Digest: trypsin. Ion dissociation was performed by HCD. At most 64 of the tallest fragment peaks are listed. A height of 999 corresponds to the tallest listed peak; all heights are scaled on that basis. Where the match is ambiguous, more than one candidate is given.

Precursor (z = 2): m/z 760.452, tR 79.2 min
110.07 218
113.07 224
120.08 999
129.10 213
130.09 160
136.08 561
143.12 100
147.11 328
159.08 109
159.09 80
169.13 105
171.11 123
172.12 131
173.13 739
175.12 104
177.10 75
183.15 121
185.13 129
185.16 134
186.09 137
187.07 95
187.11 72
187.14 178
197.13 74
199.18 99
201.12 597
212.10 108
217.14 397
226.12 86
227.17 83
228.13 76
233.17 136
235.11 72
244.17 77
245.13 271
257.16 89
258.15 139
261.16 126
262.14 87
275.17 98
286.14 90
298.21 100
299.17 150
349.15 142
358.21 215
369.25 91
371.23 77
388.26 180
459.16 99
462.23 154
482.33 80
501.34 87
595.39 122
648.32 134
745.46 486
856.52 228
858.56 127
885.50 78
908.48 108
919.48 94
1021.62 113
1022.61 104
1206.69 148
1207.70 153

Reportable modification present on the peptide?
No, there is none to report.

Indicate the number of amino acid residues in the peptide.
A total of 13 residues.

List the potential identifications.
- SIIGQYLPFILQK, probability 99%

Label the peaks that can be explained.
120.08: immonium F
129.10: y1-H2O
130.09: y1-NH3
136.08: immonium Y
143.12: internal IG-CO
147.11: y1
171.11: internal IG
173.13: a2
186.09: internal GQ
199.18: internal II-CO
201.12: b2
227.17: internal II
233.17: internal FI-CO
245.13: internal PF
257.16: y2-H2O
258.15: y2-NH3
261.16: internal FI
275.17: y2
299.17: internal IGQ
349.15: internal GQY
358.21: internal LPF
371.23: b4
388.26: y3
501.34: y4
745.46: y6
1206.69: y10
1207.70: y10+i

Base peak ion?
The ion at m/z 120.08 is immonium F, corresponding to the immonium ion of phenylalanine.

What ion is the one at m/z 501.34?
At m/z 501.34 the ion is y4, which denotes the last 4 residues (ILQK), charge 1+.

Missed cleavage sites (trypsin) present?
There are none.